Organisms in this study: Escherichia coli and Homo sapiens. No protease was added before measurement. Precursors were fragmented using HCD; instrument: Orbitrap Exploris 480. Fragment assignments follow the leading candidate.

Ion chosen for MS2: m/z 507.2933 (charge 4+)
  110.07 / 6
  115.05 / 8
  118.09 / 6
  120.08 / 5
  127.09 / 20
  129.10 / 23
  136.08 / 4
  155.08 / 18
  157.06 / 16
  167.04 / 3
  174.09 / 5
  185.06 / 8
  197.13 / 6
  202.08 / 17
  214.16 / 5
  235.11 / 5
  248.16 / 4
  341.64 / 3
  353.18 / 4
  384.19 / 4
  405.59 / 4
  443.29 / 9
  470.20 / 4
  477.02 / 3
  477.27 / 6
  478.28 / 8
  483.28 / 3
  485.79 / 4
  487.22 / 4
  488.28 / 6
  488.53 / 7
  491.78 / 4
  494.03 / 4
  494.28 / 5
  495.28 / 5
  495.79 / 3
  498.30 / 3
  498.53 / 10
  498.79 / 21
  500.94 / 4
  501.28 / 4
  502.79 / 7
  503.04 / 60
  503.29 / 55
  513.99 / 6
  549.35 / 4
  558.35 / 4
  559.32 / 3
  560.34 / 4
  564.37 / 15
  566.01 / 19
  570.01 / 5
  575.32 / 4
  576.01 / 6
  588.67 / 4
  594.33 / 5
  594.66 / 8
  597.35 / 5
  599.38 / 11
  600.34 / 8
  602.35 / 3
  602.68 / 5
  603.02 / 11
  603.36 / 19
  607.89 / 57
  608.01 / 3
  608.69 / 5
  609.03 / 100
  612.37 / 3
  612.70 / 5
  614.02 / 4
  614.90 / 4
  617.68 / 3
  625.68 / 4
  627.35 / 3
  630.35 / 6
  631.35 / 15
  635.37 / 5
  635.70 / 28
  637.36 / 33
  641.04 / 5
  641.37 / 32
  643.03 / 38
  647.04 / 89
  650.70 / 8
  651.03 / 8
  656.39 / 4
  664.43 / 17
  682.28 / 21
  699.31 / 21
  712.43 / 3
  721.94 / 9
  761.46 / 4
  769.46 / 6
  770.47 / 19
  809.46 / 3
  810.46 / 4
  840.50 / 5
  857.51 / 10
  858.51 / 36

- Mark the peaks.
  118.09 -> y1, 564.37 -> y9²⁺, 607.89 -> y10²⁺, 405.59 -> y10³⁺, 664.43 -> y11²⁺, 443.29 -> y11³⁺, 721.94 -> y12²⁺, 770.47 -> y13²⁺, 513.99 -> y13³⁺, 566.01 -> y14³⁺, 609.03 -> y15³⁺, 647.04 -> y16³⁺, 202.08 -> b2, 487.22 -> b4, 699.31 -> b6, 594.33 -> b15³⁺, 599.38 -> y10-NH3²⁺, 761.46 -> y13-H2O²⁺, 185.06 -> b2-NH3, 470.20 -> b4-NH3, 235.11 -> b4-H2O²⁺, 682.28 -> b6-NH3, 341.64 -> b6-NH3²⁺, 174.09 -> a2, 502.79 -> p-H2O⁴⁺, 503.04 -> p-NH3⁴⁺, 503.29 -> p-NH3⁴⁺ 13C, 594.66 -> b15³⁺ 13C

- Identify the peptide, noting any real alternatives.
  {"SNERPDISSIQRRIKKV": "firm"}

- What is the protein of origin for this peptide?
  Cytosolic purine 5'-nucleotidase (NT5C2, P49902, Homo sapiens), residues 410 to 426.

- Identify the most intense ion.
  What appears at m/z 609.03 is y15³⁺, namely the last 15 residues (ERPDISSIQRRIKKV), charge 3+.

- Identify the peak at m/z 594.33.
  That's b15³⁺ at m/z 594.33, in other words the first 15 residues (SNERPDISSIQRRIK), charge 3+.